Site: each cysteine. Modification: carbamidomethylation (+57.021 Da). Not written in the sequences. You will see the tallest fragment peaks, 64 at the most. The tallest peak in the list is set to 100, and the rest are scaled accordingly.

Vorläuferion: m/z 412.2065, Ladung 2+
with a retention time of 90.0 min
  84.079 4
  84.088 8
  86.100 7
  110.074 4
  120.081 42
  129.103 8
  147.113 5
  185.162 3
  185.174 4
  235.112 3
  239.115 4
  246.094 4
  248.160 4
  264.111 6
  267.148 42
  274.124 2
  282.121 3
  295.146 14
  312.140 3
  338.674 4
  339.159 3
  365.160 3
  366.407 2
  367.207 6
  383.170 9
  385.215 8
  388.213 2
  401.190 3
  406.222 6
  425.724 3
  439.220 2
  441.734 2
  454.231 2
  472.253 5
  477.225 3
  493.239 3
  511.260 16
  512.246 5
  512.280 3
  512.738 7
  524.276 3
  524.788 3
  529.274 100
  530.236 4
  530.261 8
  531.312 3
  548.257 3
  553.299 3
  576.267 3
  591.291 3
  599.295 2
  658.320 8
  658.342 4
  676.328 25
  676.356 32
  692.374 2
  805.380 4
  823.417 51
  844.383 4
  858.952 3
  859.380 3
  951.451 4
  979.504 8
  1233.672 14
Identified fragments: y1 +K at 147.113, y2 +T at 248.160, y3 +H at 385.215, y4 +S at 472.253, y5 +G at 529.274, y6 +F at 676.328, y6++ at 338.674, b2 +FF at 295.146, b5 +GSH at 576.267, b6++ +T at 339.159, y1-H2O at 129.103, y3-H2O at 367.207, y5-H2O at 511.260, y5-NH3 at 512.246, y6-H2O at 658.320, a2 at 267.148, internal HT at 239.115, internal GSH-H2O at 264.111, internal GSH at 282.121, internal GSHT at 383.170, immonium H at 110.074, immonium F at 120.081
Proposed peptides:
#1 FFGSHTK, 0.99
Monoisotopic mass: 822.4024 Da
Precursor mass error: -4.8 ppm
Bonds covered: 6 of 6
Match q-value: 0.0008
Neutral mass: 822.398 Da
Order taken from the database: none

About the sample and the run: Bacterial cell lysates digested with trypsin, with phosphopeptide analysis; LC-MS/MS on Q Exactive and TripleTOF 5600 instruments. Proteolysis: trypsin.